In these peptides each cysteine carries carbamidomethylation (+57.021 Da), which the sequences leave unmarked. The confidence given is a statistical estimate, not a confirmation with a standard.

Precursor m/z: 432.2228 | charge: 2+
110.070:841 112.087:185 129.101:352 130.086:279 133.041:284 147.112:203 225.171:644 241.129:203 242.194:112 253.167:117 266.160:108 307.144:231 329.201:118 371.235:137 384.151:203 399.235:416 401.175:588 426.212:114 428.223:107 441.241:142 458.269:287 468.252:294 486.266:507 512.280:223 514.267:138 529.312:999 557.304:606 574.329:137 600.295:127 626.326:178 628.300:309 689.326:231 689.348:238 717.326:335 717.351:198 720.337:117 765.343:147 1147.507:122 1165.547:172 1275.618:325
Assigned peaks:
  147.11 y1 +K
  307.14 y2 +C
  399.24 b3 +RIE
  486.27 b4 +S
  557.30 b5 +A
  717.33 b6 +C
  129.10 y1-H2O
  130.09 y1-NH3
  689.33 y6-H2O
  253.17 b2-NH3
  468.25 b4-H2O
  242.19 a2
  371.24 a3
  458.27 a4
  529.31 a5
  112.09 imm(R-NH3)
  133.04 imm(C(cam))
Possible sequences:
* RIESACK: 98%
Formula: C34H62N12O12S | Error: -2.4 ppm | Intensity explained: 50% | Cleavages seen: 4 of 6 | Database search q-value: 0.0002 | Measured neutral mass: 862.431 Da

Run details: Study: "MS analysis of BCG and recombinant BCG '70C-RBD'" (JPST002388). Sample conditions: organism: Mycobacterium bovis BCG; medium: Sauton medium; extract: SDS-PAGE gel band, in-gel trypsin digest. Proteins were cut into peptides with trypsin. For these measurements the instrument was TripleTOF 5600.